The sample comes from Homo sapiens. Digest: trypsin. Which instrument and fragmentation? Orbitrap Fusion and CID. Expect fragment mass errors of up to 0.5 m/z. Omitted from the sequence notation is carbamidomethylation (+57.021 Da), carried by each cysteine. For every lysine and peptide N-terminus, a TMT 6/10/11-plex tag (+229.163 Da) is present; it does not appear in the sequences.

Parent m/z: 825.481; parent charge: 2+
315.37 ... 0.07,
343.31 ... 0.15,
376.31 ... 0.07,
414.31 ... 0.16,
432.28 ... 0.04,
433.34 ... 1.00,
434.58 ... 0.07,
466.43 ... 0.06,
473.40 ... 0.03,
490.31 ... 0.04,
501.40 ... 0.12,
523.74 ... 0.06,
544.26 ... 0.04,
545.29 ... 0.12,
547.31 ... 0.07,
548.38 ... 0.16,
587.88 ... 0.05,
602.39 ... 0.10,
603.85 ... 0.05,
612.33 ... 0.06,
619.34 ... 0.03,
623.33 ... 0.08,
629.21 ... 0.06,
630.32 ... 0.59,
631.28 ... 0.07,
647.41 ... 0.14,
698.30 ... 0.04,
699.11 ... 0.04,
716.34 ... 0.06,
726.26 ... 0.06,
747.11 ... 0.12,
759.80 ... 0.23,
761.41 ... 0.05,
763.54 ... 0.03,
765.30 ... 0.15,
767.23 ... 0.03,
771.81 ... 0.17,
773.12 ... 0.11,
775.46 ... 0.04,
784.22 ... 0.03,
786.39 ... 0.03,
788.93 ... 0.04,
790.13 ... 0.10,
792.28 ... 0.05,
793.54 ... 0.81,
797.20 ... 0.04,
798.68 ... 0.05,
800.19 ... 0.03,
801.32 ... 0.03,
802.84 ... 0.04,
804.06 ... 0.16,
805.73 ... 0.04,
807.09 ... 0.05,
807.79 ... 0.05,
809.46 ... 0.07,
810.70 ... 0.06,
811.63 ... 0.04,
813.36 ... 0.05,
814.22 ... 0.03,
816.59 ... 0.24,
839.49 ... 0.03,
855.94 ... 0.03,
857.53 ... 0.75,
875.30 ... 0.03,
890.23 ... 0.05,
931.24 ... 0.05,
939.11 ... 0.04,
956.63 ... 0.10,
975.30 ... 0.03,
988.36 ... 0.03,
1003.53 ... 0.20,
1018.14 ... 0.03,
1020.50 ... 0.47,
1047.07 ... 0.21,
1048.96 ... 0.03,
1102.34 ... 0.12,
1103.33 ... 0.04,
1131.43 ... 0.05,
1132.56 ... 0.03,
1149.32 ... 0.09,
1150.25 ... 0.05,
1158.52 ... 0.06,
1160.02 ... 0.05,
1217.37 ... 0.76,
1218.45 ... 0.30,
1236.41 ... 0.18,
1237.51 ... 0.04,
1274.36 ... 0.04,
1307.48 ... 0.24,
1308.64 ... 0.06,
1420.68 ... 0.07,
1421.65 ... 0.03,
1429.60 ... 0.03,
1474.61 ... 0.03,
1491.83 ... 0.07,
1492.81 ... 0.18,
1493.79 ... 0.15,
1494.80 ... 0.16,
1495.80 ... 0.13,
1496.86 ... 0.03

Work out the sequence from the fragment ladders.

The precursor ion (m/z 825.481, charge 2+) has a neutral mass of 1648.947 Da.

y ions in order from the C-terminus, measured from water plus a proton (19.018):
y1 376.31: +357.29 = K(+229.16)
y2 433.34: +57.03 = G
y3 548.38: +115.04 = D
y4 647.41: +99.03 = V
y6 857.53: +210.12 = maybe L/I + P; order not shown
y7 1020.50: +162.97 = Y
y9 1236.41: +215.91 = maybe D + T, or E + S; order not shown
y10 1307.48: +71.07 = A
The whole peptide (MH+) lies 342.47 above the last y ion, matching L/I with the terminal +229.16

Stepping through the b ions from the N-terminus, beginning from a proton (1.007):
b1 343.31: +342.30 = L/I with the terminal +229.16
b2 414.31: +71.00 = A
b3 501.40: +87.09 = S
b4 630.32: +128.92 = E
b5 793.54: +163.22 = Y
b7 1003.53: +209.99 = maybe L/I + P; order not shown

What the steps support is LASEY{209.99}VDGK; they leave the rest open. I and L are not distinguished.

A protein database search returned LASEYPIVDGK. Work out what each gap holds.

- PI: calculated 210.137, observed 209.99
The whole peptide comes to 1648.944 Da, against 1648.947 measured.

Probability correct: 99%
Ion assignments: {"y2": 433.34, "b5": 793.54, "y6": 857.53, "b4": 630.32, "y7": 1020.50, "y10": 1307.48, "precursor-H2O^2": 816.59, "b7": 1003.53, "y9": 1236.41, "y3": 548.38, "b2": 414.31, "b1": 343.31, "y4": 647.41, "b3": 501.40, "a4": 602.39, "y1": 376.31, "b4 M+1": 631.28, "a1": 315.37, "y10 M+1": 1308.64, "b4-H2O": 612.33, "y9 M+1": 1237.51, "b5-H2O": 775.46, "a3": 473.40, "y6-H2O": 839.49}